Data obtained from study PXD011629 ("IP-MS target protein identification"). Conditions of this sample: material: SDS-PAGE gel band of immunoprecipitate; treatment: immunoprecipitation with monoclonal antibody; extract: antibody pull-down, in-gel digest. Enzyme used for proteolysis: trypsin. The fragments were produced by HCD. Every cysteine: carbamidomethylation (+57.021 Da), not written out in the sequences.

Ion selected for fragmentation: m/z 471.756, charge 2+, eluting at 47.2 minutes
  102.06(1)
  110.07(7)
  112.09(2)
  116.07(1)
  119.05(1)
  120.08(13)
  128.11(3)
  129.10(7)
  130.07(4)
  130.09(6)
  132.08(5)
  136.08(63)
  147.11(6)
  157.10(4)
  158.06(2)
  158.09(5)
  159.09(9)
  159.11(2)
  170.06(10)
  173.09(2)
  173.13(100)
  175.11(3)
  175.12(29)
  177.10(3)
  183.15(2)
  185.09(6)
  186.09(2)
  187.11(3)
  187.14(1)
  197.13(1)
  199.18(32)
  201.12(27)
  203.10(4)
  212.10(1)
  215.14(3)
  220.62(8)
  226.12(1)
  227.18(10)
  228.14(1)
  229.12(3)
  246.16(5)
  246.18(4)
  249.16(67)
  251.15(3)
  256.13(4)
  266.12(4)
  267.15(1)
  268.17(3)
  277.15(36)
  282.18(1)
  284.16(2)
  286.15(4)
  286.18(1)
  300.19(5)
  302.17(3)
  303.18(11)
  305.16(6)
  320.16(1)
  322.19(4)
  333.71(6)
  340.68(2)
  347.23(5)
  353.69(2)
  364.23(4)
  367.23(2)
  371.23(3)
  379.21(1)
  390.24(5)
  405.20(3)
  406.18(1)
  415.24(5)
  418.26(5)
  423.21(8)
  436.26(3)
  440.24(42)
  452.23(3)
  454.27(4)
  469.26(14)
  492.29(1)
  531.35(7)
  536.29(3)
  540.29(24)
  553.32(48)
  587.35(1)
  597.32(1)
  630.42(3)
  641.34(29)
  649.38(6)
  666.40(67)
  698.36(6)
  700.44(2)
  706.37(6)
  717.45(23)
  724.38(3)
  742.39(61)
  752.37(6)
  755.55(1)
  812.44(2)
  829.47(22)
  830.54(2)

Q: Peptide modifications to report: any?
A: No modification to report.

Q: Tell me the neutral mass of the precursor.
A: Neutral mass = 2 × (m/z − 1.00728) = 941.497 Da.

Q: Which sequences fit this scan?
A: {"SLTTAFFR": "near certain, 99%"}

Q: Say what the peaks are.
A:
  112.09 imm R-NH3
  120.08 imm F
  158.09 y(1)-NH3
  173.13 a(2)
  175.12 y(1)
  201.12 b(2)
  284.16 b(3)-H2O
  302.17 b(3)
  305.16 y(2)-NH3
  320.16 int. TAF
  322.19 y(2)
  452.23 y(3)-NH3
  469.26 y(3)
  540.29 y(4)
  641.34 y(5)
  724.38 y(6)-H2O
  742.39 y(6)

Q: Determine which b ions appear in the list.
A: b2 and b3.